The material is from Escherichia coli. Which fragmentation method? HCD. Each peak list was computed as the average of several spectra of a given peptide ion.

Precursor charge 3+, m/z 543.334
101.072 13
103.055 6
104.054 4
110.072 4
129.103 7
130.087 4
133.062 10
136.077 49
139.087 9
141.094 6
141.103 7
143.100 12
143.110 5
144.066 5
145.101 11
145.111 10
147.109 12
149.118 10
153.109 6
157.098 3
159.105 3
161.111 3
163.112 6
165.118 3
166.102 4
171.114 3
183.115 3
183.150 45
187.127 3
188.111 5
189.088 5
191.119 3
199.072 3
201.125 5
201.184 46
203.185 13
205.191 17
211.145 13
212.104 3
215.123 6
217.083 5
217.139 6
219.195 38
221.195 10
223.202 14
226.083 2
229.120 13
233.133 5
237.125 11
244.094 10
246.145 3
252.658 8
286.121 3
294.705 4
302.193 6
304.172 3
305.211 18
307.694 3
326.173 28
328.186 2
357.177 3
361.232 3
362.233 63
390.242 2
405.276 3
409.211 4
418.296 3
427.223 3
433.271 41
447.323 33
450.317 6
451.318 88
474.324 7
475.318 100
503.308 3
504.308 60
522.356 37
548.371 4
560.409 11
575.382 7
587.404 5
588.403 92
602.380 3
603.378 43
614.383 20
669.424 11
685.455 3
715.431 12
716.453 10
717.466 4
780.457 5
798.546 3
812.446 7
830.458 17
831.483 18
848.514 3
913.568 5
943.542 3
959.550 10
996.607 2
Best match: [iTRAQ8plex]-GILPIDTYK[iTRAQ8plex] (very high, 99%)
Modifications: an iTRAQ 8-plex tag on the N-terminus and an iTRAQ 8-plex tag on K9
Protein match: Ribonucleoside-diphosphate reductase 1 subunit alpha (nrdA, P00452)
Residues: 576-584
Assigned peaks:
mz,ion
475.318,b2
588.403,b3
451.318,y1
362.233,b1
136.077,imm(Y)
447.323,a2
326.173,int(PID)
614.383,y2
305.211,cleaved tag
830.458,y4
715.431,y3
560.409,a3
812.446,y4-H2O
913.568,b6
798.546,b5
943.542,y5
427.223,int(PIDT)
307.694,y2 2+
685.455,b4
996.607,b7-H2O